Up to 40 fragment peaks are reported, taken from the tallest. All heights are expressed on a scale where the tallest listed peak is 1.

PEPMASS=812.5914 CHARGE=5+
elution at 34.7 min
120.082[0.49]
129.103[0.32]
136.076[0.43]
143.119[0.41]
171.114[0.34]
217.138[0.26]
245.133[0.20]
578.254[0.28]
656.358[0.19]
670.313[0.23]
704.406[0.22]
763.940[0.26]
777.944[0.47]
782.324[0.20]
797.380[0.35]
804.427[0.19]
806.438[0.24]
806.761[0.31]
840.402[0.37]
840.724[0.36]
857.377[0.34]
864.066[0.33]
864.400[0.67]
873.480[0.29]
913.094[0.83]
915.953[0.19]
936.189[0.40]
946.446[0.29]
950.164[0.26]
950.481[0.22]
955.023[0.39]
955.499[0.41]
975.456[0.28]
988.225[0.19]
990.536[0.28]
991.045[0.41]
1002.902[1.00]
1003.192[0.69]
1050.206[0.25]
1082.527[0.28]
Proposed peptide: AVASAQSSLGTYSVFAESTQDQSAKQMFKDMSKDMQR, probability 60%
Peaks accounted for: 915.953: y15^2, 797.380: y20^3, 840.402: y21^3, 864.066: y22^3, 913.094: y23^3, 171.114: b2, 955.499: b11-H2O, 143.119: a2, 120.082: imm. F, 136.076: imm. Y, 864.400: y22^3+i

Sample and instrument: organism=Acididesulfobacillus acetoxydans. Recorded for this sample: strain: DSM 29876; material: cells; medium: anoxic basal medium with glycerol and yeast extract; time: mid-exponential phase; treatment: sulfate as electron acceptor (20 mM sulfate). Digestion was done with trypsin. MS2 spectra: HCD, acquired on Orbitrap Exploris 480.